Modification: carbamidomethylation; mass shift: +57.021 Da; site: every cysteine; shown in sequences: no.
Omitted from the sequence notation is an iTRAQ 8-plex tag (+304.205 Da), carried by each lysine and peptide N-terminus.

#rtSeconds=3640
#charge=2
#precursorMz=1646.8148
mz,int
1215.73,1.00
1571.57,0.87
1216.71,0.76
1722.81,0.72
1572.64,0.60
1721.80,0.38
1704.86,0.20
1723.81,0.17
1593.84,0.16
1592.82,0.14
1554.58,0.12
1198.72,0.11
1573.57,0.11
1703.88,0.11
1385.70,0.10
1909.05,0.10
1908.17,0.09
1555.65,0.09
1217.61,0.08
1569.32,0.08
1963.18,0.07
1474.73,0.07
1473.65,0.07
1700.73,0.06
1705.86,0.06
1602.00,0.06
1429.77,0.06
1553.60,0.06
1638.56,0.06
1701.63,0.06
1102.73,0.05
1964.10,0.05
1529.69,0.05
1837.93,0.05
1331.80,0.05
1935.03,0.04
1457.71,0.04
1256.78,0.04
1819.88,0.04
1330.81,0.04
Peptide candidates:
  NCGSFTREEADEYVDIGALNGVFVLGR: good
Modifications: only the fixed ones; Molecular formula: C136[13C]7H222N39[15N]O47S; Calculated mass: 3291.6137 Da; Mass error: +0.4 ppm; Explained intensity: 77%; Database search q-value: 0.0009; Order taken from the database: N1-E8, A10-D11, G17-V24, L25-R27
Identified fragments: 1102.73: y(11); 1198.72: y(12)-17; 1215.73: y(12); 1216.71: y(12)+i; 1256.78: b(8); 1330.81: y(13); 1385.70: b(9); 1429.77: y(14); 1474.73: b(24)(2+); 1553.60: b(11)-18; 1554.58: b(11)-17; 1555.65: b(11)-17+i; 1571.57: b(11); 1572.64: b(11)+i; 1592.82: y(15); 1593.84: y(15)+i; 1700.73: b(12); 1701.63: b(12)+i; 1703.88: y(16)-18; 1704.86: y(16)-17; 1705.86: y(16)-17+i; 1721.80: y(16); 1819.88: y(17)-17; 1908.17: y(18); 1909.05: y(18)+i; 1935.03: a(14)

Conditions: The biological material was derived from Rattus rattus. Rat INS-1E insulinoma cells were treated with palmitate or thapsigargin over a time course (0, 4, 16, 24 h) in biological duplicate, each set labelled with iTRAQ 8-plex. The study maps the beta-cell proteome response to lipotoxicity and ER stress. Recorded for this sample: material: INS-1E insulinoma cells; strain: INS-1E. Digestion enzyme: trypsin. Acquisition details: instrument LTQ Orbitrap Velos, fragmentation CID. Expect fragment mass errors of up to 0.5 m/z.